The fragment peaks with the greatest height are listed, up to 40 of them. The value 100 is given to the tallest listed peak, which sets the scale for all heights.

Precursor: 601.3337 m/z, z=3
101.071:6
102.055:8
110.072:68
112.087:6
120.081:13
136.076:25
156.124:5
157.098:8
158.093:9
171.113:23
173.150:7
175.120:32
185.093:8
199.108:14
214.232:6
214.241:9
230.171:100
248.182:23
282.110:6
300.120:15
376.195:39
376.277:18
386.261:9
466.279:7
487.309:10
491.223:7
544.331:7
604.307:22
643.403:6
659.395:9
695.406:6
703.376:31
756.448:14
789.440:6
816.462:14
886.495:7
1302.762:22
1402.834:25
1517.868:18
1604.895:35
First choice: TPSDVK[TMT6plex]ELVLDNSR (prob. 99%)
Modified residues: a TMT 6/10/11-plex tag on K6
Intensity explained: 53%
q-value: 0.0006
Organism: Homo sapiens
Residues whose order the peaks leave open: T1-P2, S3-V5, K6-E7, N12-S13
Assigned peaks: imm E 102.055, imm R-NH3 112.087, y1-NH3 158.093, a2 171.113, y1 175.120, b2 199.108, whole tag 230.171, PSD-H2O internal 282.110, PSD internal 300.120, y3 376.195, y4 491.223, y5 604.307, SDVK[TMT6plex] internal 659.395, y6 703.376, PSDVK[TMT6plex] internal 756.448, y7 816.462, y9 1302.762

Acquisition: Origin (species): Homo sapiens. Experimental condition: strain: iPSC line with NKX2-1 GFP and SFTPC tdTomato reporters; material: iPSC-derived alveolar epithelial type 2 cells; genotype: doxycycline-inducible KRAS G12D in AAVS1; extract: whole proteome; tmt mix: doxycycline vs vehicle. The peptides result from digestion with trypsin. MS instrument: Q Exactive HF-X. The peak lists were processed by MaxQuant, which moves fragments of known charge to their 1+ m/z.